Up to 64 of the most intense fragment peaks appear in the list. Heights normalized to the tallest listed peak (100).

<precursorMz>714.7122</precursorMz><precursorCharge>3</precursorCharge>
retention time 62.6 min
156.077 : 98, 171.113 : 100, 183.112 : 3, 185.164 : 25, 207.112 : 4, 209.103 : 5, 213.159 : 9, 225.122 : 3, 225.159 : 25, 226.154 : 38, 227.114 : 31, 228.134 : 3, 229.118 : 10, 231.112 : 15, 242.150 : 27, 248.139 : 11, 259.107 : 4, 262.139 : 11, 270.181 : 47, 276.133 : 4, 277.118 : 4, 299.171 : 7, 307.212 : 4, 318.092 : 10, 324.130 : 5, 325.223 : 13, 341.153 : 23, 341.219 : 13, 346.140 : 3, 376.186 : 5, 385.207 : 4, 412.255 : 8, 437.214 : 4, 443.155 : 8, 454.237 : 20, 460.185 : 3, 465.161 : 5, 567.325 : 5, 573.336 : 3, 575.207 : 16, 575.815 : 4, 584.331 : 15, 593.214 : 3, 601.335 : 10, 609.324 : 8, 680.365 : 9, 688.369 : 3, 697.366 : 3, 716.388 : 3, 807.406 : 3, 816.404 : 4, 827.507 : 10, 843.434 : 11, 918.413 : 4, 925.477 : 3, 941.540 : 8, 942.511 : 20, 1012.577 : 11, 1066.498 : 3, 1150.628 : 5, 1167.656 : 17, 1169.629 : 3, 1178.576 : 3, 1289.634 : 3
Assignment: VAVIQFSDDPKVEFLLNAH (prob. 0.99)
Molecular formula: C99H152N24O29
Precursor mass error: -0.4 ppm
Share of listed intensity explained: 78%
Source protein: Collagen alpha-3(VI) chain (COL6A3, P12111)
Protein's organism: Homo sapiens
Precursor neutral mass: 2141.115 Da
Order taken from the database: V1-A2, I4-Q5, F6-D9, P10-K11, E13-F14
Annotated peaks: y(1) = 156.077, b(2) = 171.113, internal VI-CO = 185.164, y(2)-H2O = 209.103, internal VI = 213.159, internal PK = 226.154, y(2) = 227.114, internal LN = 228.134, internal VE = 229.118, internal IQ = 242.150, internal QF-CO = 248.139, internal EF-H2O = 259.107, b(3) = 270.181, internal QF = 276.133, internal EF = 277.118, internal LNA = 299.171, internal SDD = 318.092, y(3)-NH3 = 324.130, internal PKV = 325.223, y(3) = 341.153, internal VIQ = 341.219, internal VEF = 376.186, internal AVIQ = 412.255, y(4)-NH3 = 437.214, y(4) = 454.237, internal FSDD = 465.161, y(5) = 567.325, y(10)-NH3^2 = 575.815, y(10)^2 = 584.331, internal PKVEF = 601.335, y(6)-NH3 = 697.366, y(14)-H2O^2 = 807.406, y(14)^2 = 816.404, y(7) = 843.434, y(8)-NH3 = 925.477, y(8) = 942.511, y(10)-NH3 = 1150.628, y(10) = 1167.656

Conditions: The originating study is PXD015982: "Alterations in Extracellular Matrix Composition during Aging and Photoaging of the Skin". The sample is from Homo sapiens. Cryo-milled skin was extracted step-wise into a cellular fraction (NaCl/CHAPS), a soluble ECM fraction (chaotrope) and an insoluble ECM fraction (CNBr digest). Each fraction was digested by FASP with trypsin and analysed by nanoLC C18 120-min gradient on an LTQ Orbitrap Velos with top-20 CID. Sample conditions: material: skin, inner arm (sun-protected). For digestion, trypsin was used. Instrument | LTQ Orbitrap Velos.